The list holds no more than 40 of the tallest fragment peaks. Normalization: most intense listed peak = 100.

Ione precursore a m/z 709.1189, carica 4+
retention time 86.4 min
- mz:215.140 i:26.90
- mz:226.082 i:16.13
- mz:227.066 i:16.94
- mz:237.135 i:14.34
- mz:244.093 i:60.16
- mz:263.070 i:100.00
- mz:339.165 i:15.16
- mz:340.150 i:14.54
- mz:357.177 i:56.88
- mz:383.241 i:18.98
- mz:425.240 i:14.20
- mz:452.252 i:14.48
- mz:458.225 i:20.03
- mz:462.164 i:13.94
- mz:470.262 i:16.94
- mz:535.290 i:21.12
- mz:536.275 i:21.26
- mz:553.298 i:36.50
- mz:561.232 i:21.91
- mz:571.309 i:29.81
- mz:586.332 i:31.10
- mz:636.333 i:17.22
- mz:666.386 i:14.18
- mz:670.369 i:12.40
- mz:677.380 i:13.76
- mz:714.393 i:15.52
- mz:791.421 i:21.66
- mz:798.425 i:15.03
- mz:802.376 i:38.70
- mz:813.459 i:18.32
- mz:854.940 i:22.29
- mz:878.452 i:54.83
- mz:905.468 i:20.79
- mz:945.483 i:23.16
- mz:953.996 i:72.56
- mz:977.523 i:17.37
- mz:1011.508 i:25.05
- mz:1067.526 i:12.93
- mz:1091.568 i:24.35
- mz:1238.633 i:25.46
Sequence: QDIITLQDPTNLDKFNVSNFFHVK
Match confidence: 99%
Other candidates: -
Modified residues: none | Error: +0.7 ppm | Share of listed intensity explained: 69% | Cleavages seen: 15 of 23 | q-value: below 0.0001 | Protein: RING-type E3 ubiquitin-protein ligase PPIL2 (Ppil2, Q9D787) | Location: 153-176 | Neutral mass: 2832.446 Da | Order taken from the database: Q1-D2, L6-Q7, N11-K14, H22-K24
Peaks accounted for:
- y3, 383.241
- y5, 677.380
- y6, 791.421
- y7, 878.452
- y8, 977.523
- y9, 1091.568
- y10, 1238.633
- y14^2+, 854.940
- y15^2+, 905.468
- y16^2+, 953.996
- y16^3+, 636.333
- y17^2+, 1011.508
- b2, 244.093
- b3, 357.177
- b4, 470.262
- b5, 571.309
- b14^2+, 798.425
- y16-NH3^2+, 945.483
- b2-H2O, 226.082
- b2-NH3, 227.066
- b3-H2O, 339.165
- b3-NH3, 340.150
- b4-H2O, 452.252
- b5-H2O, 553.298
- b6-H2O, 666.386
- int(IT), 215.140
- int(HV), 237.135
- int(TLQD), 458.225

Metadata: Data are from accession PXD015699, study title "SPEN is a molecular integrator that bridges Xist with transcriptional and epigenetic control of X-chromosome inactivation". Species sampled: Mus musculus. Recorded for this sample: material: nuclear extract; extract: GFP-trap immunoprecipitate. Protease: trypsin. Precursors were fragmented using HCD; instrument: Q Exactive HF-X.